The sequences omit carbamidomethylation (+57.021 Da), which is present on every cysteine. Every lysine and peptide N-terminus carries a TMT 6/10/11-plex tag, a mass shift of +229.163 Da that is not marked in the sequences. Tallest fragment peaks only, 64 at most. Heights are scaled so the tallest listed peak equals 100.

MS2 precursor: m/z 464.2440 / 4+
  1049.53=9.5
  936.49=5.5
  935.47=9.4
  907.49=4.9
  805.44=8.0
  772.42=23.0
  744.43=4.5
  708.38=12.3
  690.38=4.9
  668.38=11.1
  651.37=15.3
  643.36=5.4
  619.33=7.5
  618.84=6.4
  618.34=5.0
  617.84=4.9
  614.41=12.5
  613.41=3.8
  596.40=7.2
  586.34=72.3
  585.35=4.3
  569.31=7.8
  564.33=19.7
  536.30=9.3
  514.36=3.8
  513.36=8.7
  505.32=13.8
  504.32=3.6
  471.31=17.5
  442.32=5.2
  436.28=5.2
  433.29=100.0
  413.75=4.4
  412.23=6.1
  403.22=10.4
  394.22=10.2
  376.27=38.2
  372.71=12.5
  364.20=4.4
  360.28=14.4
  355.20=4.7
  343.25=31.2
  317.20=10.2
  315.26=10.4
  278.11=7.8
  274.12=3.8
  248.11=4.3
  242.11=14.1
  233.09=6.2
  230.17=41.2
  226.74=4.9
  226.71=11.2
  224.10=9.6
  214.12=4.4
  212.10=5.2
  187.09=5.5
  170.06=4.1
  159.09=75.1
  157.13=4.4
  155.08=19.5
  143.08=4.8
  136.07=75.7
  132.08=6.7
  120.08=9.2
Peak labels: y1 +K (376.27), y2 +G (433.29), y3 +M (564.33), y4 +S (651.37), y5 +G (708.38), y6 +P (805.44), y6++ (403.22), b1 +L (343.25), b2 +Q (471.31), b3 +D (586.34), b4 +W (772.42), b5 +Y (935.47), b6 +N (1049.53), y5-H2O (690.38), y6-H2O++ (394.22), b3-NH3 (569.31), a1 (315.26), a4 (744.43), a5 (907.49), PG internal (155.08), NP internal (212.10), PGS-H2O internal (224.10), PGS internal (242.11), YN internal (278.11), Y immonium (136.07), W immonium (159.09), intact tag (230.17), b5 iso1 (936.49)
Rank 1: LQDWYNPGSMGK (99%)
Modified residues: only the fixed ones
Molecular formula: C78[13C]8H130N18[15N]2O23S
Mass error: -4.2 ppm
Intensity explained: 73%
Protein: Photosystem I chlorophyll a/b-binding protein 3-1, chloroplastic (LHCA3, Q9SY97)
Species: Arabidopsis thaliana
Precursor neutral mass: 1852.947 Da

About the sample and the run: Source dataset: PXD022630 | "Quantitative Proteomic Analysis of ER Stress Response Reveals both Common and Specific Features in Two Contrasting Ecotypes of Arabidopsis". Species sampled: Arabidopsis thaliana. The sample: material: whole seedlings. The enzyme used for digestion was trypsin. Spectra were acquired by HCD fragmentation; the instrument was Q Exactive.